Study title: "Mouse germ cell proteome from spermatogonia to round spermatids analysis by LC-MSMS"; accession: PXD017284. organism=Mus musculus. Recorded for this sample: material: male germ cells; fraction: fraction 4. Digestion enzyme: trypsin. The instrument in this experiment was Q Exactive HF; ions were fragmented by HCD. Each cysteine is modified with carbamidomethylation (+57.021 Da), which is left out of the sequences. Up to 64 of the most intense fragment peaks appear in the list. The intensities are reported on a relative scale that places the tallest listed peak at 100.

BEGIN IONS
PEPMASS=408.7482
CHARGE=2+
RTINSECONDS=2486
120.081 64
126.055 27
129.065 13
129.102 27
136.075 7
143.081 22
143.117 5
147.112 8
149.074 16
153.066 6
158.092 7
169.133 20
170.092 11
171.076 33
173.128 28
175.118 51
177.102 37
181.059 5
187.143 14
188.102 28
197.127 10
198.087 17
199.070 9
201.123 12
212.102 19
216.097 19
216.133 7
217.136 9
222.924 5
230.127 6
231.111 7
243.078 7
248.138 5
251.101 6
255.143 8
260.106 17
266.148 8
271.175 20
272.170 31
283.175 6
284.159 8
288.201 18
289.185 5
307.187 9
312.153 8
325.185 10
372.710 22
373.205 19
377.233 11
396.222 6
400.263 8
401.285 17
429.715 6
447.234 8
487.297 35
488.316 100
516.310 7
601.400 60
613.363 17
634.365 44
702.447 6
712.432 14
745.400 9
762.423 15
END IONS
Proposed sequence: NTLSIIR (99%)
Elemental formula: C35H65N11O11; Precursor mass error: -5.7 ppm; Share of listed intensity explained: 32%; Cleavages seen: 6 of 6; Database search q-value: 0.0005; Organism: Mus musculus; Neutral mass: 815.482 Da; Residues whose order the peaks leave open: none
Assigned peaks: [(488.316, "y4"), (601.400, "y5"), (175.118, "y1"), (188.102, "a2"), (271.175, "y2-NH3"), (216.097, "b2"), (288.201, "y2"), (198.087, "b2-H2O"), (401.285, "y3"), (199.070, "b2-NH3"), (312.153, "b3-NH3"), (158.092, "y1-NH3"), (702.447, "y6")]
Another precursor seems to contribute: ESLMQFSKPR/3 at m/z 408.21, with y2 272.170, y3 400.263, y4 487.297, y5 634.365, y6 762.423